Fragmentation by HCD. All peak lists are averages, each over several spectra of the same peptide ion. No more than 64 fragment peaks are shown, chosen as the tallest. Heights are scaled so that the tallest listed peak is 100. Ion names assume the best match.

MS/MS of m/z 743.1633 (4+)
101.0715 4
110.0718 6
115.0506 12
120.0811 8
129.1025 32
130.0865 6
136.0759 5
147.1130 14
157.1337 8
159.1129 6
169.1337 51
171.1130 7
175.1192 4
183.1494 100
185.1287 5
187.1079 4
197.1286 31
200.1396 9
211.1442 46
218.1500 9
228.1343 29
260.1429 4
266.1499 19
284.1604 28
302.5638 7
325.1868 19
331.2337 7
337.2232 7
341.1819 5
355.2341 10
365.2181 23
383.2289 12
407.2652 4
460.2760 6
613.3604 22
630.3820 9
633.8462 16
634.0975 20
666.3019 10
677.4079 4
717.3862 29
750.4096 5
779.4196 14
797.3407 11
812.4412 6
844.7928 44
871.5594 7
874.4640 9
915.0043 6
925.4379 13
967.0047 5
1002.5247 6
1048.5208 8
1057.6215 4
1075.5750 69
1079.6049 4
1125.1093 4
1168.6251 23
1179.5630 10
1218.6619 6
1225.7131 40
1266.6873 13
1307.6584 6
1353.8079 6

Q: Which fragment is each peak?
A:
mz,ion
147.1130,y1
218.1500,y2
331.2337,y3
460.2760,y4
630.3820,y6
871.5594,y8
1057.6215,y10
1225.7131,y12
613.3604,y12^2
1353.8079,y13
677.4079,y13^2
915.0043,y17^2
1075.5750,y20^2
717.3862,y20^3
1125.1093,y21^2
750.4096,y21^3
1168.6251,y22^2
779.4196,y22^3
812.4412,y23^3
1266.6873,y24^2
844.7928,y24^3
115.0506,b1
228.1343,b2
325.1868,b3
129.1025,y1-H2O
130.0865,y1-NH3
200.1396,a2
157.1337,internal-AL-CO
159.1129,internal-VS-CO
169.1337,internal-PV-CO
171.1130,internal-AV
183.1494,internal-LP-CO
185.1287,internal-AL
187.1079,internal-VS
197.1286,internal-PV
211.1442,internal-LP
260.1429,internal-MK
266.1499,internal-PVS-H2O
284.1604,internal-PVS
383.2289,internal-PVSV
407.2652,internal-PLPV
666.3019,internal-PSHC(+57.02)AL
110.0718,imm H

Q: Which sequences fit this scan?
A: (+43.01)-ALPLPVSVPSHC(+57.02)ALMKPAADKLAVELAK - very strong

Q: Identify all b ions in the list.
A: b1, b2 and b3.

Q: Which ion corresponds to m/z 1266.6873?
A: At m/z 1266.6873 the ion is y24^2, which denotes the last 24 residues (PVSVPSHCALMKPAADKLAVELAK), charge 2+.

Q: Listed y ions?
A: y1, y2, y3, y4, y6, y8, y10, y12, y13, y17, y20, y21, y22, y23 and y24.

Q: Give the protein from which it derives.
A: Malonyl CoA-acyl carrier protein transacylase (fabD, P0AAI9), residues 191 to 218.